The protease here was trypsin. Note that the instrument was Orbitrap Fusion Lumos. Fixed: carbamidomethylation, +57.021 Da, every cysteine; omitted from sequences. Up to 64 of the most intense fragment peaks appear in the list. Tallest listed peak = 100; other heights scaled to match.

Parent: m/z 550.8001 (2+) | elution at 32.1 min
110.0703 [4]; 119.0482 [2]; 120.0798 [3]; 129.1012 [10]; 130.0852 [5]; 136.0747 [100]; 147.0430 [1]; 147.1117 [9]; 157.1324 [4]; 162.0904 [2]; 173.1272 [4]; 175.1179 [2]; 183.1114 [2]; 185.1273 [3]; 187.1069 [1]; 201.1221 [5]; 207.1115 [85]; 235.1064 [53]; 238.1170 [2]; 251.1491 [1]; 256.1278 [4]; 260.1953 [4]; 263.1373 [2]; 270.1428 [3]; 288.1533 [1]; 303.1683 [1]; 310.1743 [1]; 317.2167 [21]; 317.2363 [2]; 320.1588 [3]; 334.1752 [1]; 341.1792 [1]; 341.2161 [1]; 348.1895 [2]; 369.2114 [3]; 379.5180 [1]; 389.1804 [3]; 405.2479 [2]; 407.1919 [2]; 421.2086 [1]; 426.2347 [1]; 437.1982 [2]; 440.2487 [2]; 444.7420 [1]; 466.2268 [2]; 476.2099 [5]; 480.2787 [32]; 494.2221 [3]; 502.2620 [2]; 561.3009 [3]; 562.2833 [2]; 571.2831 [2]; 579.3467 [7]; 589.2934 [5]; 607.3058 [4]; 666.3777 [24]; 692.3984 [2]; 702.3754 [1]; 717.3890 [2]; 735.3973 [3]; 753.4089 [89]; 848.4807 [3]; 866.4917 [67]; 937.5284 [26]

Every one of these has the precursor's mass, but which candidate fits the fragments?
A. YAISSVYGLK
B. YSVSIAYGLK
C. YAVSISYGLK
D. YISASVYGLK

The answer is A. Looking at matched b and y ions, we get 11 for A, 6 for B, 9 for C and 8 for D.

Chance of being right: 0.99
Assigned peaks:
129.1012	y_1-H2O
130.0852	y_1-NH3
136.0747	imm Y
147.1117	y_1
157.1324	AI-CO internal
173.1272	IS-CO internal
183.1114	IS-H2O internal
185.1273	AI internal
187.1069	SV internal
201.1221	IS internal
207.1115	a_2
235.1064	b_2
260.1953	y_2
263.1373	VY internal
270.1428	ISS-H2O internal
288.1533	ISS internal
317.2167	y_3
320.1588	VYG internal
334.1752	YGL internal
348.1895	b_3
407.1919	SVYG internal
437.1982	SSVY internal
480.2787	y_4
579.3467	y_5
666.3777	y_6
735.3973	y_7-H2O
753.4089	y_7
848.4807	y_8-H2O
866.4917	y_8
937.5284	y_9